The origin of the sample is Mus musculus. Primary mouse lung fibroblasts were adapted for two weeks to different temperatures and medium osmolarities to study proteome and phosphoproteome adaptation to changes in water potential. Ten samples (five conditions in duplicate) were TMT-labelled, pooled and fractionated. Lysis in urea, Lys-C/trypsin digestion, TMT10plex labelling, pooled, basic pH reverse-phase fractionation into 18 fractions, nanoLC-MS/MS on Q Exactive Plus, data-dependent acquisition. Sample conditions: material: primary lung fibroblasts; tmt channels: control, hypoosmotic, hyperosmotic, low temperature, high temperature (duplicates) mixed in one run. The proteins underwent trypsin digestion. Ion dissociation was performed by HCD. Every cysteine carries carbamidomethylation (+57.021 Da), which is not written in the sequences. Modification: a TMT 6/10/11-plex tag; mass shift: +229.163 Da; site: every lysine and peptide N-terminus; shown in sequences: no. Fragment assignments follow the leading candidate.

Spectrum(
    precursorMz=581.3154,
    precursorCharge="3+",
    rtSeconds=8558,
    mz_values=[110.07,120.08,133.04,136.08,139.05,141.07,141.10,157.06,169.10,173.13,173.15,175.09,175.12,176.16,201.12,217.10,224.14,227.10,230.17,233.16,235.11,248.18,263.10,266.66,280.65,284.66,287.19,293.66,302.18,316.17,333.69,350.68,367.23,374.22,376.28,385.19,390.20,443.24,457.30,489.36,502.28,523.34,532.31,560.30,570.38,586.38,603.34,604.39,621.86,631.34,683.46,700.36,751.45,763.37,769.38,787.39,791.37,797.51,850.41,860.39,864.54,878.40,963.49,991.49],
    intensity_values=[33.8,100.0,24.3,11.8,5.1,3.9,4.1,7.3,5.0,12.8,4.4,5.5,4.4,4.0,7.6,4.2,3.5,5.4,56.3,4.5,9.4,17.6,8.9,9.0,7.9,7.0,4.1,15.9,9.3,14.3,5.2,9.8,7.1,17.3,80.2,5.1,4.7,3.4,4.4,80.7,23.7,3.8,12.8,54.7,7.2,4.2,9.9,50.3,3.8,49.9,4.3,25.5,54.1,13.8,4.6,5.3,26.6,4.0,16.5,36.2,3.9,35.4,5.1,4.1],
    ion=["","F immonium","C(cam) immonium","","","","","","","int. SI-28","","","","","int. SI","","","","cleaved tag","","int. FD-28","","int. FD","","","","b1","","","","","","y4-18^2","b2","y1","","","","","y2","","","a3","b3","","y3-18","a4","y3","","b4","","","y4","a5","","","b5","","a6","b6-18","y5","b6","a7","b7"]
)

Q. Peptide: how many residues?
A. The peptide has 11 residues.

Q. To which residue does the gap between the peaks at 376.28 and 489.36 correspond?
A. The gap equals 113.08 and corresponds to leucine or isoleucine (L/I), which has a residue mass of 113.08.

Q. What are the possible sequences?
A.
* GSWACSIFDLK (confidence 99%)

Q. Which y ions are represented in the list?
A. y1, y2, y3, y4 and y5.